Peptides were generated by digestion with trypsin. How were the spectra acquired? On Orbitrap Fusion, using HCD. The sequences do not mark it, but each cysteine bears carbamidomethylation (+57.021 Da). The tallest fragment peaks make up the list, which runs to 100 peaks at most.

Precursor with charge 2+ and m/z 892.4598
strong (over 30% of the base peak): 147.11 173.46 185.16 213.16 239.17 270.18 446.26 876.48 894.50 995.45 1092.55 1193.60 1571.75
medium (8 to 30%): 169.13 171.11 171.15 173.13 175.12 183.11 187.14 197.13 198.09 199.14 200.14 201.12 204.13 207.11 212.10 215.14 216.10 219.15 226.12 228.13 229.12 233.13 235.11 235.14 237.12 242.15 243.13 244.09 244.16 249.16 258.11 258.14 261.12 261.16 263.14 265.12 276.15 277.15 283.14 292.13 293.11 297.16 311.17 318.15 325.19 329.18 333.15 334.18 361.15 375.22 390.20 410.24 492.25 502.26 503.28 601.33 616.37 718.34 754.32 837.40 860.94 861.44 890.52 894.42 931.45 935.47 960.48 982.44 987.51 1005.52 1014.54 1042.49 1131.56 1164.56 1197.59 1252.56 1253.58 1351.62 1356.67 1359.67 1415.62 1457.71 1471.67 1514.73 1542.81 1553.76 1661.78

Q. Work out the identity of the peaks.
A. 147.11: y(1), 276.15: y(2), 375.22: y(3), 446.26: y(4), 616.37: y(6), 876.48: y(8), 1005.52: y(9), 1092.55: y(10), 1193.60: y(11), 1356.67: y(12), 1457.71: y(13), 1514.73: y(14), 1571.75: y(15), 213.16: b(2), 270.18: b(3), 258.14: y(2)-H2O, 987.51: y(9)-H2O, 1553.76: y(15)-H2O, 410.24: b(5)-H2O, 185.16: a(2), 198.09: int GGT-H2O, 216.10: int GGT, 242.15: int GIA, 318.15: int PYG, 334.18: int YGI, 502.26: int PYGIA, 601.33: int PYGIAV

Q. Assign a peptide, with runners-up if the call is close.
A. LVGGTYTSEPYGIAVEK (confidence 0.99)

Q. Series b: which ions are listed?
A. b2 and b3.

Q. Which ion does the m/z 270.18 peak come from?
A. m/z 270.18 is due to b(3), that is, the first 3 residues (LVG), charge 1+.

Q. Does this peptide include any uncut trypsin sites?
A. No, none.

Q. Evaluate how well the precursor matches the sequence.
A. The theoretical value, m/z 892.4593, yields a relative error of +0.6 ppm.